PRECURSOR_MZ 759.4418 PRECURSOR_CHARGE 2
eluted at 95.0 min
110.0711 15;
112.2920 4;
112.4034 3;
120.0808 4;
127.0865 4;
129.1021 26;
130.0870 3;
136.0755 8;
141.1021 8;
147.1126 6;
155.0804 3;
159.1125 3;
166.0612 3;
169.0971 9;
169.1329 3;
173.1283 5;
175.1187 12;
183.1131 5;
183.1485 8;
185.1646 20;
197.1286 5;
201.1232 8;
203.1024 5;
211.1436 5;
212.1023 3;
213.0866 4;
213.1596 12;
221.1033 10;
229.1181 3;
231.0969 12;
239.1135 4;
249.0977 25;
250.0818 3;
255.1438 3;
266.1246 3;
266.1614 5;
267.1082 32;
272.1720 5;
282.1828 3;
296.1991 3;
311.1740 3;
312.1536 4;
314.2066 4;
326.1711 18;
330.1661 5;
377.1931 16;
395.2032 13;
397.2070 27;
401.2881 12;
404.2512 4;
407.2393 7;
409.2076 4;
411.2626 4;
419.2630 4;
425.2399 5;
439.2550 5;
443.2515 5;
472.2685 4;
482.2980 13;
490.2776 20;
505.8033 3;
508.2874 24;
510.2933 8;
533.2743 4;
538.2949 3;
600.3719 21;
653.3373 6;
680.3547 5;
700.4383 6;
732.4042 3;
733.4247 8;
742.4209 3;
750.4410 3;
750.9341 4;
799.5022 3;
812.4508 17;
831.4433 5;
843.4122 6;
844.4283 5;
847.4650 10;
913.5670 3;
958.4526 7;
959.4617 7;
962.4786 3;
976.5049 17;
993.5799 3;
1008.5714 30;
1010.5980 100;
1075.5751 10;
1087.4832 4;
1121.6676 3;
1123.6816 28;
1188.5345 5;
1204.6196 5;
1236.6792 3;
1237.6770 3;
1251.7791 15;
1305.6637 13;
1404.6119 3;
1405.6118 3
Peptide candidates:
* EHKLPNVALDLLR [99%]
Calculated mass: 1516.8726 Da | Share of listed intensity explained: 38% | Backbone bonds with an ion: 7 of 12 | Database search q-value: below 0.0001 | Order not shown by the fragments: E1-H2, P5-N6, A8-D10
Peaks accounted for:
110.0711 → imm H
175.1187 → y1
239.1135 → a2
249.0977 → b2-H2O
267.1082 → b2
377.1931 → b3-H2O
395.2032 → b3
401.2881 → y3
490.2776 → b4-H2O
505.8033 → y9++
508.2874 → b4
700.4383 → y6
750.4410 → p-H2O++
750.9341 → p-NH3++
799.5022 → y7
993.5799 → y9-NH3
1010.5980 → y9
1123.6816 → y10
1251.7791 → y11

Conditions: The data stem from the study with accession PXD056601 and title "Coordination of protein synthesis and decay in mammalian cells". The sample was taken from Mus musculus. The proteins were cleaved with trypsin. Fragmentation by HCD; spectra measured on Orbitrap Exploris 480.